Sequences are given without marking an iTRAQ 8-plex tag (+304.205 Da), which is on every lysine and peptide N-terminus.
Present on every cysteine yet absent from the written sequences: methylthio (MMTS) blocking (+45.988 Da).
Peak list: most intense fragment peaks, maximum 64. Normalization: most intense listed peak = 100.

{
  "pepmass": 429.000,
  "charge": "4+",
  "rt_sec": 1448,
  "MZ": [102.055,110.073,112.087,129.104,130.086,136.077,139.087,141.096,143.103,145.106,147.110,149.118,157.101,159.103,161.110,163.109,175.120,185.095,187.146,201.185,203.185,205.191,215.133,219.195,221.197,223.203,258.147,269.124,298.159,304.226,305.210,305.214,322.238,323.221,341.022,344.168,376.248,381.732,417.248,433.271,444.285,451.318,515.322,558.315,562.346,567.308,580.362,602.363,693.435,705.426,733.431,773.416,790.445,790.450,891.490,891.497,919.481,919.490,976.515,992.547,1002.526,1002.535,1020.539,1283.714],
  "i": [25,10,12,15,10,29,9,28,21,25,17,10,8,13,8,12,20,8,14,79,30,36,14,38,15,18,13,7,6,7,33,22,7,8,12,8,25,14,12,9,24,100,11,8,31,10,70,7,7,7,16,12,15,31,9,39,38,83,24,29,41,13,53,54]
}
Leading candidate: RASNGETLEK, 99%
Molecular formula: C58[13C]14H125N21[15N]2O24
Matched intensity: 42%
Backbone bonds with an ion: 6 of 9
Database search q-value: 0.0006
Source protein: Migration and invasion enhancer 1 (MIEN1, Q9BRT3)
Residues: 95-104
Taxon: Homo sapiens
Measured neutral mass: 1711.971 Da
Annotation:
451.318: y1
580.362: y2
693.435: y3
733.431: b4
790.445: b5
919.490: b6
1020.539: b7
567.308: b8^2
562.346: y2-H2O
515.322: b2-NH3
602.363: b3-NH3
773.416: b5-NH3
1002.526: b7-H2O
558.315: b8-H2O^2
705.426: a4
891.497: a6
992.547: a7
102.055: imm E
112.087: imm R-NH3
305.214: intact tag

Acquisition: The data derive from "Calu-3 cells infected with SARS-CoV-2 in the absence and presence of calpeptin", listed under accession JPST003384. Species: Homo sapiens. Experimental condition: strain: Calu-3; material: cells. The protease used was trypsin. The instrument was TripleTOF 5600.